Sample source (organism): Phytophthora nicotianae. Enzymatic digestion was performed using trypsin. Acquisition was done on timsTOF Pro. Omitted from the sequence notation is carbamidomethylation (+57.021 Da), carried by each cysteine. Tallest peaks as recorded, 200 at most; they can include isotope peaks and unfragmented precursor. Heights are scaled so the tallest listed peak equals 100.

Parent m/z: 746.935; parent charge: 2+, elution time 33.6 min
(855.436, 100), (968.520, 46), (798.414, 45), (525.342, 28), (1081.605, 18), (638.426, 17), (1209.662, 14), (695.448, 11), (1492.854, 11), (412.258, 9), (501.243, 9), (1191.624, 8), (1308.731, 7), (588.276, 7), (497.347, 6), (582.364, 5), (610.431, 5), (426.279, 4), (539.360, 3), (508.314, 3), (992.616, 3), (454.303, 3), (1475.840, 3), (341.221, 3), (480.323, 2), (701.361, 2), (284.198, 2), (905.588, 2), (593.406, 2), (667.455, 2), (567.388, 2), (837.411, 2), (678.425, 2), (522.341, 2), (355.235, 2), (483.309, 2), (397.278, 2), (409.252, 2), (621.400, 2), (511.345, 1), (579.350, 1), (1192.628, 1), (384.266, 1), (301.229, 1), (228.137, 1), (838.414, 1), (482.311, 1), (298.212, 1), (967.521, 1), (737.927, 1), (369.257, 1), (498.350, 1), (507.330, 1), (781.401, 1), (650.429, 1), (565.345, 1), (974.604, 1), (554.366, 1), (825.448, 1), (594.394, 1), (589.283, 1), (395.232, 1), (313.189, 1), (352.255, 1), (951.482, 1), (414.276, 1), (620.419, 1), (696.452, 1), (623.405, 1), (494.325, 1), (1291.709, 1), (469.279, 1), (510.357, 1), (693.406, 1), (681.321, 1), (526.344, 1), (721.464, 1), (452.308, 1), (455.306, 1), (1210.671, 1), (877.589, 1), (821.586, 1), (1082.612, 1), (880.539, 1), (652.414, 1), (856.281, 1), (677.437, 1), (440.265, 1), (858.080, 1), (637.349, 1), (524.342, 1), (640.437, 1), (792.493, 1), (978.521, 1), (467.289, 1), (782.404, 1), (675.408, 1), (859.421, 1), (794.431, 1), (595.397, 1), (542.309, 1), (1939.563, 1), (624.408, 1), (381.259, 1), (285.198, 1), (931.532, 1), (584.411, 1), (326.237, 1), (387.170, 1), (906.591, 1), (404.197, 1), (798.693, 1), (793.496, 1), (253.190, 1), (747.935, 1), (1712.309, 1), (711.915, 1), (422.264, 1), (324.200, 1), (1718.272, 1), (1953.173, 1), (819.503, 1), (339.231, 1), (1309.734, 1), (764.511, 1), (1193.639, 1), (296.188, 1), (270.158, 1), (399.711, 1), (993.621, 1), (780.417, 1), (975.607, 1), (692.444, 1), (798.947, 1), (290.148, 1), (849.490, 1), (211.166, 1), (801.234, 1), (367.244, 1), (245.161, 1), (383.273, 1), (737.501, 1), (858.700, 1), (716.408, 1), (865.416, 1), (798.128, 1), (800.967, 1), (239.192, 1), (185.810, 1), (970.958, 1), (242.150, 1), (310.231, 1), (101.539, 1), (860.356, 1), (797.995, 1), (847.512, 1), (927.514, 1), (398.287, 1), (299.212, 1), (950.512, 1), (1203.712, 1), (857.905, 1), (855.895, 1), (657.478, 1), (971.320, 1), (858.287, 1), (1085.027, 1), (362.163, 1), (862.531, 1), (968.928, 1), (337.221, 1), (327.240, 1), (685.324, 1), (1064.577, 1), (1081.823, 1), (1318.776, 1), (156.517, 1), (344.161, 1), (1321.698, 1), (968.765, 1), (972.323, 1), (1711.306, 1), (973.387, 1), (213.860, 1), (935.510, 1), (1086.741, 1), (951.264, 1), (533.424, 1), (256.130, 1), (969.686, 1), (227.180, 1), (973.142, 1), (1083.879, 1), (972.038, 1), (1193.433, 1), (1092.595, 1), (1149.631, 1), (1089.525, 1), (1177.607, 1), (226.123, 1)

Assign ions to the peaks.
855.436  y(8)
968.520  y(9)
798.414  y(7)
525.342  b(5)
1081.605  y(10)
638.426  b(6)
1209.662  y(11)
695.448  b(7)
1492.854  parent
412.258  b(4)
501.243  y(4)
1308.731  y(12)
588.276  y(5)
497.347  a(5)
610.431  a(6)
508.314  b(5)-NH3
992.616  b(10)
454.303  LVQL internal
341.221  LVQ internal
701.361  y(6)
284.198  b(3)
905.588  b(9)
667.455  a(7)
678.425  b(7)-NH3
355.235  QLI internal
621.400  b(6)-NH3
228.137  VQ internal
737.927  parent-H2O++
498.350  a(5) 13C
507.330  b(5)-H2O
974.604  b(10)-H2O
589.283  y(5) 13C
395.232  b(4)-NH3
620.419  b(6)-H2O
696.452  b(7) 13C
1291.709  y(12)-NH3
526.344  b(5) 13C
455.306  LVQL internal 13C
1210.671  y(11) 13C
877.589  a(9)
1082.612  y(10) 13C
677.437  b(7)-H2O
906.591  b(9) 13C
1309.734  y(12) 13C
399.711  y(7)++
993.621  b(10) 13C
975.607  b(10)-H2O 13C
290.148  y(2)
242.150  QL internal
950.512  y(9)-H2O
1203.712  b(12)
1064.577  y(10)-NH3

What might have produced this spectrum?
{"ALVQLIGPLSPNDR": "99%"}

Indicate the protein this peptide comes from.
Annexin (Annexin) Family (AM587_10009656, A0A0W8CHU2), residues 44 to 57; it is shared, with other genes numbering 2.

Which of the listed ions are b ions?
b3, b4, b5, b6, b7, b9, b10 and b12.

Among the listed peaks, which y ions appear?
y2, y4, y5, y6, y7, y8, y9, y10, y11 and y12.

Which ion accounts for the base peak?
Peak m/z 855.436 -> y(8): the last 8 residues (GPLSPNDR), charge 1+.